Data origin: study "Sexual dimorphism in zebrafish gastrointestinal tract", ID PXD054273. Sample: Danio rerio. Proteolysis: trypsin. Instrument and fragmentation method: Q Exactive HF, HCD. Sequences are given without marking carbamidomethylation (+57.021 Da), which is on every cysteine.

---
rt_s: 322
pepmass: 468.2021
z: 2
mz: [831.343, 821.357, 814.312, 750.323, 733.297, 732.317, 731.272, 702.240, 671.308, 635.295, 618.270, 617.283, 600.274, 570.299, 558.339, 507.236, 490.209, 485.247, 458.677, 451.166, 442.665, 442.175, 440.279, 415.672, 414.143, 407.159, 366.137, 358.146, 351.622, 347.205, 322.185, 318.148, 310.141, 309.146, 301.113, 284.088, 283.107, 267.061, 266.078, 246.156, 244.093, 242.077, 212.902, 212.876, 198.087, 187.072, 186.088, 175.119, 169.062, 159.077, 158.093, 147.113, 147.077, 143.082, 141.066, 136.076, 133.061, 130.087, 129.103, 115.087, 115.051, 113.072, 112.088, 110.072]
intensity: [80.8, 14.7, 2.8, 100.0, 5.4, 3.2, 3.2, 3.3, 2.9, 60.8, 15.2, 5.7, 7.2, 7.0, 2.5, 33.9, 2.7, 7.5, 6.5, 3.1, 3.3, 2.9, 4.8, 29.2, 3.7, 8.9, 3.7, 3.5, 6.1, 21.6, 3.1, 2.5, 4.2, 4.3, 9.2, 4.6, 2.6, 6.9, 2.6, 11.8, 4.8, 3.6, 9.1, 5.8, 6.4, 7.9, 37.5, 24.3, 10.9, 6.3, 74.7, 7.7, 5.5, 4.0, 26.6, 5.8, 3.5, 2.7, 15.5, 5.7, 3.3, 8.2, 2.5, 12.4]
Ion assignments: 175.119 -> y1 | 246.156 -> y2 | 347.205 -> y3 | 507.236 -> y4 | 635.295 -> y5 | 318.148 -> y5²⁺ | 750.323 -> y6 | 821.357 -> y7 | 186.088 -> b2 | 301.113 -> b3 | 490.209 -> y4-NH3 | 617.283 -> y5-H2O | 618.270 -> y5-NH3 | 309.146 -> y5-H2O²⁺ | 732.317 -> y6-H2O | 733.297 -> y6-NH3 | 169.062 -> b2-NH3 | 283.107 -> b3-H2O | 284.088 -> b3-NH3 | 158.093 -> a2 | 159.077 -> int. AD-CO | 187.072 -> int. AD | 244.093 -> int. DQ | 112.088 -> Imm-R-NH3
Best hit: NADQCTAR
Match confidence: 0.99
Formula: C34H58N14O15S; Precursor mass error: -3.2 ppm; Matched intensity: 58%; Cleavages seen: 7 of 7; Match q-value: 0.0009; Termini: one end was not made by the enzyme; Order taken from the database: none